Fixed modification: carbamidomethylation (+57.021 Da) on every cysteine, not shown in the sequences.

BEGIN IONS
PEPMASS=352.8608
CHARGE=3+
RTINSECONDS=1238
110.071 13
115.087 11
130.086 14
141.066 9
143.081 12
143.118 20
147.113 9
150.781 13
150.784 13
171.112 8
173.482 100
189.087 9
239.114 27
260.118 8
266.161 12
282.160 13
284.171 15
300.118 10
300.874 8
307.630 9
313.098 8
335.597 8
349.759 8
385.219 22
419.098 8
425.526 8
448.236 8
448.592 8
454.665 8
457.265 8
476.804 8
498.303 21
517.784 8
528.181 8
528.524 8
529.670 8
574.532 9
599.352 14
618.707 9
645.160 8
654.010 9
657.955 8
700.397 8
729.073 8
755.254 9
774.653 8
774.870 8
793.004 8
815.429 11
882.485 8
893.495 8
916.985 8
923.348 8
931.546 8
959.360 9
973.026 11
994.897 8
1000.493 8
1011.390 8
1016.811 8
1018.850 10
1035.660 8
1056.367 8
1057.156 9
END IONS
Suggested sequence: VAADTTITHK
Assignment confidence: 99%
Modified residues: none | Molecular formula: C45H77N13O16 | Bond coverage: 8 of 9 | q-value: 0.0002 | Protein match: Peptidyl-prolyl cis-trans isomerase (CHLRE_06g284900v5, A8J282) | Precursor neutral mass: 1055.561 Da | Stretches of unproven order: V1-A2
Peak annotations:
* 110.07 = Imm-H
* 130.09 = y1-NH3
* 143.12 = a2
* 147.11 = y1
* 171.11 = b2
* 266.16 = y2-H2O
* 284.17 = y2
* 385.22 = y3
* 498.30 = y4
* 599.35 = y5
* 700.40 = y6
* 815.43 = y7

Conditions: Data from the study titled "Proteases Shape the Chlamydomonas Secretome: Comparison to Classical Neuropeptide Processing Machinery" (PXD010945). The sample derives from Chlamydomonas reinhardtii. Digestion was done with trypsin. Instrument: Orbitrap Fusion; fragmentation: HCD.